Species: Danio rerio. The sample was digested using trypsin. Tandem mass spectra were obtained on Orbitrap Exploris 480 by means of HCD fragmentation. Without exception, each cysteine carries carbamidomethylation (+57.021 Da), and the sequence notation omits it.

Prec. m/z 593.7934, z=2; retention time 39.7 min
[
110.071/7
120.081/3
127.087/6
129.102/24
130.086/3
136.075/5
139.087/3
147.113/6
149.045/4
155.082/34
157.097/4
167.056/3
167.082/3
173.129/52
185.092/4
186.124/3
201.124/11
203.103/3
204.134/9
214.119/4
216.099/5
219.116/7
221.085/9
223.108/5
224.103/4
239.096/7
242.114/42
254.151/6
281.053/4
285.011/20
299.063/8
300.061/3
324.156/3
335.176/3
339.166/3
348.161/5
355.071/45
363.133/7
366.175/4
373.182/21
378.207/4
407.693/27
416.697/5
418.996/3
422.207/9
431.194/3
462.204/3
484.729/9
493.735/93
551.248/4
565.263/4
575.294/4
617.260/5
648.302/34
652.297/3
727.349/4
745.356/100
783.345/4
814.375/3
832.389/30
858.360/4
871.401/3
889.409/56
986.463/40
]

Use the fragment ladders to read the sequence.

The precursor, m/z 593.7934 with charge state 2+, has neutral mass 1185.572 Da.

y series from the C-terminal end, starting value H2O + H+ (19.018):
y1 147.113: +128.095 = K
y2 204.134: +57.021 = G
y3 335.176: +131.042 = M
y4 422.207: +87.031 = S
y5 551.248: +129.041 = E
y6 648.302: +97.054 = P
y7 745.356: +97.054 = P
y8 832.389: +87.033 = S
y9 889.409: +57.020 = G
y10 986.463: +97.054 = P
The last y ion falls 200.12 short of MH+, which corresponds to a gap consistent with L/I + S, or T + V

Together the steps give [200.12]PGSPPESMGK, with each open stretch written as its mass.

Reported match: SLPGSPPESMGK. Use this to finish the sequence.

SL weighs 200.116, for the gap of 200.12.
Its calculated mass is 1185.570 Da, and the precursor gives 1185.572.

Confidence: firm, 99%
Interpreted peaks: 127.087 = internal PG-CO, 129.102 = y1-H2O, 130.086 = y1-NH3, 147.113 = y1, 155.082 = internal PG, 157.097 = internal SP-CO, 167.082 = internal SP-H2O, 173.129 = a2, 185.092 = internal SP, 186.124 = y2-H2O, 201.124 = b2, 204.134 = y2, 224.103 = internal PGS-H2O, 242.114 = internal PGS, 324.156 = internal PPE, 335.176 = y3, 339.166 = internal PGSP, 373.182 = y7^2, 407.693 = y8-H2O^2, 416.697 = y8^2, 422.207 = y4, 484.729 = y10-H2O^2, 493.735 = y10^2, 551.248 = y5, 565.263 = internal PGSPPE, 648.302 = y6, 727.349 = y7-H2O, 745.356 = y7, 814.375 = y8-H2O, 832.389 = y8, 871.401 = y9-H2O, 889.409 = y9, 986.463 = y10